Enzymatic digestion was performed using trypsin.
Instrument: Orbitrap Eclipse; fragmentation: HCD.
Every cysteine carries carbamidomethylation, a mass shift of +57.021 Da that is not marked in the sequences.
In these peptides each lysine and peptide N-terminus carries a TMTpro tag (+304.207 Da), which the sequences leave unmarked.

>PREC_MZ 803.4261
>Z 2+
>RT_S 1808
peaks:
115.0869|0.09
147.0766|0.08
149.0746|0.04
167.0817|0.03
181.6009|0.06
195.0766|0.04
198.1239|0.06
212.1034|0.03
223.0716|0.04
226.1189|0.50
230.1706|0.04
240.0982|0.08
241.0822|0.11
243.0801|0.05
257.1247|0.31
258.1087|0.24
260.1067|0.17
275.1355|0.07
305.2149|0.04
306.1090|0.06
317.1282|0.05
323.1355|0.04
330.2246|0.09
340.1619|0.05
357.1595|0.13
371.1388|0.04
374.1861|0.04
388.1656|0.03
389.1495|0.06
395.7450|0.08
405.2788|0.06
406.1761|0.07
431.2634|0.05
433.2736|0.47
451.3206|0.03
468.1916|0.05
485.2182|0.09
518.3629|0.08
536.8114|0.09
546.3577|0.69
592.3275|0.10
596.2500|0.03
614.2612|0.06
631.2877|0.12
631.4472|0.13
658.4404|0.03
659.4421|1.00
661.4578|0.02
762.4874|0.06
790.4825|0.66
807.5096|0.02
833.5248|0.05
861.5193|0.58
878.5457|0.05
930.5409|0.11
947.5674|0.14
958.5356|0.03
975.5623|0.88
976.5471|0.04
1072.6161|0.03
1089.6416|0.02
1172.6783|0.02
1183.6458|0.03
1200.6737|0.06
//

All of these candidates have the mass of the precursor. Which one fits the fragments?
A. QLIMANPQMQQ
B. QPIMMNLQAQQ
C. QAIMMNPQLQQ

(A)

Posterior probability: 99%
Fragment annotation:
- y1, 147.0766
- internal PQ-CO, 198.1239
- internal NP, 212.1034
- internal PQ, 226.1189
- y2-H2O, 257.1247
- y2-NH3, 258.1087
- internal QM, 260.1067
- y2, 275.1355
- intact tag, 305.2149
- internal MAN, 317.1282
- internal NPQ, 340.1619
- internal PQM, 357.1595
- y3-H2O, 388.1656
- y3-NH3, 389.1495
- a1, 405.2788
- y3, 406.1761
- b1, 433.2736
- internal PQMQ, 485.2182
- a2, 518.3629
- b2, 546.3577
- y5-NH3, 614.2612
- y5, 631.2877
- a3, 631.4472
- b3, 659.4421
- a4, 762.4874
- b4, 790.4825
- a5, 833.5248
- b5, 861.5193
- a6, 947.5674
- b6-NH3, 958.5356
- b6, 975.5623
- b7, 1072.6161
- a8, 1172.6783
- b8-NH3, 1183.6458
- b8, 1200.6737